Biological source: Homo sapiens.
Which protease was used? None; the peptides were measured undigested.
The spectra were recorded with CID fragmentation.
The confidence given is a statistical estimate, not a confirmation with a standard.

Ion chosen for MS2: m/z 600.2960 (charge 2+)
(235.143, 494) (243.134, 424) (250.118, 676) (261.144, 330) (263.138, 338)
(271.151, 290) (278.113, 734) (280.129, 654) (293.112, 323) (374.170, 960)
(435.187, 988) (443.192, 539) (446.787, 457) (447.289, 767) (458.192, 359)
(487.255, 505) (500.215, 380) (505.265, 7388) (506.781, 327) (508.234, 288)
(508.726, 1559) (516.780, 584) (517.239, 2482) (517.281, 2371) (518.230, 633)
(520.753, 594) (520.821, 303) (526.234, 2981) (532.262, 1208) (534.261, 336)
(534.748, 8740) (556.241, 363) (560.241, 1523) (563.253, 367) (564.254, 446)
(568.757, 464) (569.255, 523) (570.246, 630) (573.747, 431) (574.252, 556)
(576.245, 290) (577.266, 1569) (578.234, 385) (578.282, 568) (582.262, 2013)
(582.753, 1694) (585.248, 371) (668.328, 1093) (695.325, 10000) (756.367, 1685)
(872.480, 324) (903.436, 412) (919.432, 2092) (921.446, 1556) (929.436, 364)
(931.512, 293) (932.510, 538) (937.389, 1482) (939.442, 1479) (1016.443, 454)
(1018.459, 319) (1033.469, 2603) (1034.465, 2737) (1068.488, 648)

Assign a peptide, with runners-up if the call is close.
* NRFNYPFEL 99%

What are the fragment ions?
243.13 → y2-H2O
261.14 → y2
271.15 → b2
374.17 → PFE internal
487.26 → y4-H2O
505.27 → y4
526.23 → b8-NH3++
532.26 → b4
534.75 → b8++
668.33 → y5
695.33 → b5
929.44 → y7
939.44 → b7
1068.49 → b8
Likely co-fragmented peptide: NYLHLDYNF (2+, m/z 599.78): b2 278.11, y2 280.13, y3 443.19, b6 756.37, b7 919.43, y7 921.45, b8 1033.47